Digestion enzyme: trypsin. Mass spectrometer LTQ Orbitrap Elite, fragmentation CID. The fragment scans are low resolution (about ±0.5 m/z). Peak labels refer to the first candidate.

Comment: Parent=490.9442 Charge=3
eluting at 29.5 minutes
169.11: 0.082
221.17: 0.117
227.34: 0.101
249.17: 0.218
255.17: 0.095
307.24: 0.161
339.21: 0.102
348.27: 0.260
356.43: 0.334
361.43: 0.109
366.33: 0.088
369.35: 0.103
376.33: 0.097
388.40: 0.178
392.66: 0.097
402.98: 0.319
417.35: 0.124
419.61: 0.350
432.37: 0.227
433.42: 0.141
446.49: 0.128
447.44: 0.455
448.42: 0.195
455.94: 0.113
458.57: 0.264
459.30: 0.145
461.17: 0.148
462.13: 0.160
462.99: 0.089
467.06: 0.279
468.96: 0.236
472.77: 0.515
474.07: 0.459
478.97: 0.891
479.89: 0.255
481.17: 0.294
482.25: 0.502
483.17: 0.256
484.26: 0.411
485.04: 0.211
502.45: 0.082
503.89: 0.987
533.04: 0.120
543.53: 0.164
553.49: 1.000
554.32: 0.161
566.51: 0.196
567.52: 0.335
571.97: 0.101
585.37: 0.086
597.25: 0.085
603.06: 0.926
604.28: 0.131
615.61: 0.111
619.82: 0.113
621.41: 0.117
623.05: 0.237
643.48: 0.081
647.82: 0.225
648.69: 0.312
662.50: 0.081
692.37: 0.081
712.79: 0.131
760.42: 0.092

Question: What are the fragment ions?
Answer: 553.49 y(10)^2, 503.89 y(9)^2, 603.06 y(11)^2, 474.07 b(9)^2, 356.43 y(6)^2, 648.69 b(12)^2, 388.40 y(3), 760.42 b(7), 366.33 b(3)

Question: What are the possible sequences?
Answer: EHVVPVVVSHNVR 98%

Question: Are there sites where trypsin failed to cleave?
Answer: None.

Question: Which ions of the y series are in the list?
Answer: y3, y6, y9, y10 and y11.

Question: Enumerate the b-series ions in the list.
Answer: b3, b7, b9 and b12.